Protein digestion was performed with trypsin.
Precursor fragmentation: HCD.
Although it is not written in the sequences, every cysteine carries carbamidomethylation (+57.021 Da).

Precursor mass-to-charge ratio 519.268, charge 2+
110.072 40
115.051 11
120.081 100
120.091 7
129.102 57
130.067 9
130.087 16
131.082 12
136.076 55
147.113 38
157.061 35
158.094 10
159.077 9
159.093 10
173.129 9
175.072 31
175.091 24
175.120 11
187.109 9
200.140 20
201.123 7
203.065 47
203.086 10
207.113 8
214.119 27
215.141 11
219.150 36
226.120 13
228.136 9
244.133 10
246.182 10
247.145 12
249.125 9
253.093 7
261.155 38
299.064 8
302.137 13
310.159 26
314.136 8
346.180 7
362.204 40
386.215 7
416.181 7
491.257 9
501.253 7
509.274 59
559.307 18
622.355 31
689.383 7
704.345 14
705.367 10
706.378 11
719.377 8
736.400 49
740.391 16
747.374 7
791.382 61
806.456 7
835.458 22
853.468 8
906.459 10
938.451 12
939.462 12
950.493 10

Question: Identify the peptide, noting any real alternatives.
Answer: SDVNIFTNK
Estimated confidence: 99%

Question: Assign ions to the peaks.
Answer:
147.113	y_1
261.155	y_2
362.204	y_3
509.274	y_4
622.355	y_5
736.400	y_6
835.458	y_7
950.493	y_8
203.065	b_2
302.137	b_3
416.181	b_4
129.102	y_1-H2O
130.087	y_1-NH3
244.133	y_2-NH3
491.257	y_4-H2O
719.377	y_6-NH3
175.072	a_2
200.140	internal NI-CO
214.119	internal VN
228.136	internal NI
249.125	internal FT
120.081	imm. F

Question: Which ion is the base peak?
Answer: The identity of the m/z 120.081 peak is imm. F: the immonium ion of phenylalanine.

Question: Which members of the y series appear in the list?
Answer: y1, y2, y3, y4, y5, y6, y7 and y8.

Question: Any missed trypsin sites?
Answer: No.

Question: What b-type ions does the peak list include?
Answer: b2, b3 and b4.